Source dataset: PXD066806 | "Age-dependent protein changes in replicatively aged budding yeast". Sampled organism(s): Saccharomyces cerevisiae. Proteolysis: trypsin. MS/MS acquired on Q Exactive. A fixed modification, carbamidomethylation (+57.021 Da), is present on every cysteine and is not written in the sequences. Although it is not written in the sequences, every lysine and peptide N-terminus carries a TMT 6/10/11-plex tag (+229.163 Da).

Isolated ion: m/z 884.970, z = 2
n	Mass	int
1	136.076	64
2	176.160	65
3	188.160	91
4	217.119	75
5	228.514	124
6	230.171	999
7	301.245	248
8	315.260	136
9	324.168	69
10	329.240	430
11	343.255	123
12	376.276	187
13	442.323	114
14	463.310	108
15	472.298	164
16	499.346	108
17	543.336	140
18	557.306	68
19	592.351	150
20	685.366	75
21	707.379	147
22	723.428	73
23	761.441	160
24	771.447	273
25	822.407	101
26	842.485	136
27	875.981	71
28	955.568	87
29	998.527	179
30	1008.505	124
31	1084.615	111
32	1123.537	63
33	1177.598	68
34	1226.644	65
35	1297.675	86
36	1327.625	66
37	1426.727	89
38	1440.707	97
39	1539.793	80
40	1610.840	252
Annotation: {"cleaved tag": 230.171, "a1+": 301.245, "b1+": 329.240, "y1+": 376.276, "b2+": 442.323, "y2+": 463.310, "b3+": 499.346, "y3+": 592.351, "y4+": 707.379, "b5+": 761.441, "y5+": 822.407, "y7+": 1008.505, "y8+": 1123.537, "b9+": 1177.598, "y10+": 1327.625, "y11+": 1440.707}
Best match: VIGFDSVDDESK
Confidence: 99%
Other possibilities: none found
Chemical formula: C72[13C]8H127N15[15N]2O27; Share of listed intensity explained: 54%; Taxon: Saccharomyces cerevisiae